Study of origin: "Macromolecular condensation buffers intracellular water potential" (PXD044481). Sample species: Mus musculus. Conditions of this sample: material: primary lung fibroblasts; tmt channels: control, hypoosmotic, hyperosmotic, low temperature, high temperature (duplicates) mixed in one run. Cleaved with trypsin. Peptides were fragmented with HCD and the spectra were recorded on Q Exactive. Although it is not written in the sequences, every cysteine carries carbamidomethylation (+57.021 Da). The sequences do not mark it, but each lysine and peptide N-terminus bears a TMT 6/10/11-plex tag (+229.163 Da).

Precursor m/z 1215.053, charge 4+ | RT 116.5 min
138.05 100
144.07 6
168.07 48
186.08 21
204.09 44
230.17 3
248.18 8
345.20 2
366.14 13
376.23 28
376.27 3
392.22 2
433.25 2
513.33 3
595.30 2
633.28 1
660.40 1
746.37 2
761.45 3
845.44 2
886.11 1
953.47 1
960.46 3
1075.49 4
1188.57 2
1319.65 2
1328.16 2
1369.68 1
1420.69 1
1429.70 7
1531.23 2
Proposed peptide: DQCIVDDITYNVNDTFHK with an N-glycan of about 2200 Da, composition not settled, taking the precursor as the M+2 isotope peak (strong)
Ion assignments:
ion	m/z
y1	376.27
y2	513.33
y3	660.40
y4	761.45
b1	345.20
b3	633.28
b4	746.37
b5	845.44
b6	960.46
b7	1075.49
b8	1188.57
ox HexNAc fragment	138.05
ox HexNAc fragment	144.07
ox HexNAc-2H2O	168.07
ox HexNAc-H2O	186.08
ox HexNAc	204.09
ox HexHexNAc	366.14
Y1^3+	953.47
Y0^2+	1328.16
Y1^2+	1429.70
Y2^2+	1531.23
intact tag	230.17